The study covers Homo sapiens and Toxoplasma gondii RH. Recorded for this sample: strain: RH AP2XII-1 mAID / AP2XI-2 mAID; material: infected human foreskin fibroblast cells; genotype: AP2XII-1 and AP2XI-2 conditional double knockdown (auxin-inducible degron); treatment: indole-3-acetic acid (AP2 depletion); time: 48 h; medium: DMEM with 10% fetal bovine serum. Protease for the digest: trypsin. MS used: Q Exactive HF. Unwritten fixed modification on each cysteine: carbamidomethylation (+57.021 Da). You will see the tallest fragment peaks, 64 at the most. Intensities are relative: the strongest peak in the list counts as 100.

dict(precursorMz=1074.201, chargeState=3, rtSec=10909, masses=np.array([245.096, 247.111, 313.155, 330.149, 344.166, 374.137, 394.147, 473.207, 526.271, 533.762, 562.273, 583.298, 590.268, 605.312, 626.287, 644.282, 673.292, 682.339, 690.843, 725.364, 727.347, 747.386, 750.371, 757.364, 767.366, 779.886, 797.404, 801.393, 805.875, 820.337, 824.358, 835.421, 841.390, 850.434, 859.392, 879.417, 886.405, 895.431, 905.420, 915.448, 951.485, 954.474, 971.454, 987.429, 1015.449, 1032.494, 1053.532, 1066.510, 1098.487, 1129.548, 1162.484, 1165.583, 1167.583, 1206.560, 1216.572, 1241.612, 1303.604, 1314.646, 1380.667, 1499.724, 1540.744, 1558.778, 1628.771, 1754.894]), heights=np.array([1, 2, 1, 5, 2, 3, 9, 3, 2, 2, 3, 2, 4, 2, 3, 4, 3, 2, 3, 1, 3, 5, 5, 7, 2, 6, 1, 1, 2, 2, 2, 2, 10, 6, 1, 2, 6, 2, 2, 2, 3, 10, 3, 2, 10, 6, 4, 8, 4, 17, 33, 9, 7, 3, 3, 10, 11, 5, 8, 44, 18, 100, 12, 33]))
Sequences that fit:
#1 KHLDQEVTDVSQLVEPVSSPHQTEGWFK | confident, 99%
Explained intensity: 33%
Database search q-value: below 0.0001
Protein: Putative ubiquinol cytochrome c oxidoreductase (BN1205_011400, V4ZBR1)
Taxon: Toxoplasma gondii
Measured neutral mass: 3219.581 Da
Peaks accounted for:
767.366 → y6
895.431 → y7
1032.494 → y8
1129.548 → y9
1216.572 → y10
1303.604 → y11
1499.724 → y13
750.371 → y13²⁺
1628.771 → y14
850.434 → b7
951.485 → b8
1066.510 → b9
533.762 → b9²⁺
1165.583 → b10
583.298 → b10²⁺
1380.667 → b12
690.843 → b12²⁺
747.386 → b13²⁺
1015.449 → y8-NH3
805.875 → y14-H2O²⁺
605.312 → b5-NH3
682.339 → b12-NH3²⁺
Probable co-eluting peptide: HYNTQIEEM(ox)PM(ox)EVAEFF [z=2] - y2 313.155, b5 644.282, b6 757.364, b7 886.405, b9 1162.484